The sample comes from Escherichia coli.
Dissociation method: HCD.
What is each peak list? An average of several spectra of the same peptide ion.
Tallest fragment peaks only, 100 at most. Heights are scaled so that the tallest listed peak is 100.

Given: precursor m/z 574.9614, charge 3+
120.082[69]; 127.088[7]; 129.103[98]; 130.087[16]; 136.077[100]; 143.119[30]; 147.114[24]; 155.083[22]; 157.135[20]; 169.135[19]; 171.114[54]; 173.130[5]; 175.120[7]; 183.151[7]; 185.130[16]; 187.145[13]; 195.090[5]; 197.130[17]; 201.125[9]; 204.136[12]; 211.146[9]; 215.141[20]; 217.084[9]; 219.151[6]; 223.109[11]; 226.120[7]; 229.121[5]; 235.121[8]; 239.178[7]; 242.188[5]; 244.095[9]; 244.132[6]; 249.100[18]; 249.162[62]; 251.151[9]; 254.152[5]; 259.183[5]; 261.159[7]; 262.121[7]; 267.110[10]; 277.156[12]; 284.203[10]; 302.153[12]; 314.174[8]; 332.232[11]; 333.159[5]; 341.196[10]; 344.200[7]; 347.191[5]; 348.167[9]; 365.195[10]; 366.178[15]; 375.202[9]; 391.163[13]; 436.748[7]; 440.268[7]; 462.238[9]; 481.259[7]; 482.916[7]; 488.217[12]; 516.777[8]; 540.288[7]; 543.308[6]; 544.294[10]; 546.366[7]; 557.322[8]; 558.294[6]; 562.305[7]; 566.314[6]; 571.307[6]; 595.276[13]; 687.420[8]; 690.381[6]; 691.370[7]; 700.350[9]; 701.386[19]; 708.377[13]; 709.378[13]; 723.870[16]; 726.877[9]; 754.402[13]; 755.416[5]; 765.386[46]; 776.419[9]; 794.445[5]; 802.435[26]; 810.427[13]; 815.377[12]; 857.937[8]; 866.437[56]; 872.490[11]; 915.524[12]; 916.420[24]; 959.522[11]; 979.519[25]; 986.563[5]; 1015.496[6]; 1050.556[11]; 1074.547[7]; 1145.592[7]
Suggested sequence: YIPGFADSPNDTIKGK
Est. probability: 99%
Formula: C78H119N19O25 | Matched intensity: 35% | Source protein: Putative D-alanyl-D-alanine carboxypeptidase (yfeW, P77619) | Order taken from the database: Y1-I2, P3-F5, P9-D11, T12-I13
Assigned peaks:
- imm. F, 120.082
- y(1)-H2O, 129.103
- y(1)-NH3, 130.087
- imm. Y, 136.077
- y(1), 147.114
- y(2), 204.136
- a(2), 249.162
- b(2), 277.156
- int PGF, 302.153
- y(3), 332.232
- int GFAD, 391.163
- y(8)^2, 436.748
- y(14)^3, 482.916
- int PGFAD, 488.217
- y(5), 546.366
- y(14)^2, 723.870
- y(8), 872.490
- y(9), 959.522
- y(10), 1074.547
- y(11), 1145.592